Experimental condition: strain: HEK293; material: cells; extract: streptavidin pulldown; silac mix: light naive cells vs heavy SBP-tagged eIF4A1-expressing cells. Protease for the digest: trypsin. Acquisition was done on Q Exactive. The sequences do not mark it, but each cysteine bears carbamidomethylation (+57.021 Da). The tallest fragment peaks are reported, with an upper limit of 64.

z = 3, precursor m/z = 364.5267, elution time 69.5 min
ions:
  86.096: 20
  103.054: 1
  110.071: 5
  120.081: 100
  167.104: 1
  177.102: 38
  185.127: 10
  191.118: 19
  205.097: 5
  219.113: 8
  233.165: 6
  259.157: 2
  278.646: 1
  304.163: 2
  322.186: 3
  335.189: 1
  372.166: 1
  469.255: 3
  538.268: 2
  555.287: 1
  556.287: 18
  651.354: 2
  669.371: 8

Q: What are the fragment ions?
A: y1 at 185.127; y2 at 322.186; y3 at 469.255; y4 at 556.287; y4(2+) at 278.646; y5 at 669.371; y5(2+) at 335.189; b2 at 205.097; y5-H2O at 651.354; a2 at 177.102; internal-FA-CO at 191.118; internal-FA at 219.113; internal-SFH at 372.166; immonium L/I at 86.096; immonium H at 110.071; immonium F at 120.081

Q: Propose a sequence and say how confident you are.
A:
1. GFAFISFHR(+10) 99%

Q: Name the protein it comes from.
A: Eukaryotic translation initiation factor 3 subunit G (EIF3G, O75821), residues 281 to 289.

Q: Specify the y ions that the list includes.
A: y1, y2, y3, y4 and y5.